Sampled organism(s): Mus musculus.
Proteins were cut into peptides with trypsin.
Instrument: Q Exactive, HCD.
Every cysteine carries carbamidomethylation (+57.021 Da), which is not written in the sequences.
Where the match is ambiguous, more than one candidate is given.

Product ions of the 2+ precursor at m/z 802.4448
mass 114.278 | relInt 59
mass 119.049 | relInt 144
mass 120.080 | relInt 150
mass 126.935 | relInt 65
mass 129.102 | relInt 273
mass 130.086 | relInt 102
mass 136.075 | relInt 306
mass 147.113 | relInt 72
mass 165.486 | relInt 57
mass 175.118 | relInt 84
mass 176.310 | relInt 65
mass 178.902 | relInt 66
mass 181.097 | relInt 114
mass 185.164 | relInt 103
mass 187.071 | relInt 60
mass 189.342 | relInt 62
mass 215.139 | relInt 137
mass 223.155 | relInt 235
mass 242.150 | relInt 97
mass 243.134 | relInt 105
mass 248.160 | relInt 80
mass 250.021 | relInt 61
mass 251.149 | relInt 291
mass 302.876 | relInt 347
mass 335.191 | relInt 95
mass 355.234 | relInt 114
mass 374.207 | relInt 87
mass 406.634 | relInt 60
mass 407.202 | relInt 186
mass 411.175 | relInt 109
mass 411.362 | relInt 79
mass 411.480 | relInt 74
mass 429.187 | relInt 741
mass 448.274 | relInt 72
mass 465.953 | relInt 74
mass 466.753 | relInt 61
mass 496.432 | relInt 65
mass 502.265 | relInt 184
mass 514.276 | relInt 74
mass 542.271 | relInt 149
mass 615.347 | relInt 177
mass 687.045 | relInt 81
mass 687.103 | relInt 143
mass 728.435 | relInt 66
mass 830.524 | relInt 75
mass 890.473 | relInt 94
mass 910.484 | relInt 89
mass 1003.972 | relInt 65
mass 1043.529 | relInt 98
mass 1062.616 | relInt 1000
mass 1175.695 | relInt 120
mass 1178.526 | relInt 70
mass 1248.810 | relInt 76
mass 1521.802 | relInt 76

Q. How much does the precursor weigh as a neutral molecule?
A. The calculation (m/z − 1.00728) × 2 returns 1602.875 Da.

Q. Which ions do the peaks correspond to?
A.
147.113: y1
248.160: y2
335.191: y3
448.274: y4
1062.616: y9
1175.695: y10
429.187: b3
542.271: b4
1043.529: b8
129.102: y1-H2O
130.086: y1-NH3
411.175: b3-H2O
514.276: a4
355.234: IQI internal
374.207: LPY internal
502.265: PYIQ internal
615.347: PYIQI internal
728.435: PYIQII internal
136.075: imm(Y)

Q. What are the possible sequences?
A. YQHLPYIQIISTK
Est. probability: 0.99

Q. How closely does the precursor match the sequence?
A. Computed m/z 802.4458, giving -1.2 ppm error.

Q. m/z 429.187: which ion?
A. The peak at m/z 429.187 comes from b3, that is, the first 3 residues (YQH), charge 1+.

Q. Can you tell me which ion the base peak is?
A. m/z 1062.616, ion y9, the last 9 residues (PYIQIISTK), charge 1+.

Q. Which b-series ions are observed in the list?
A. b3, b4 and b8.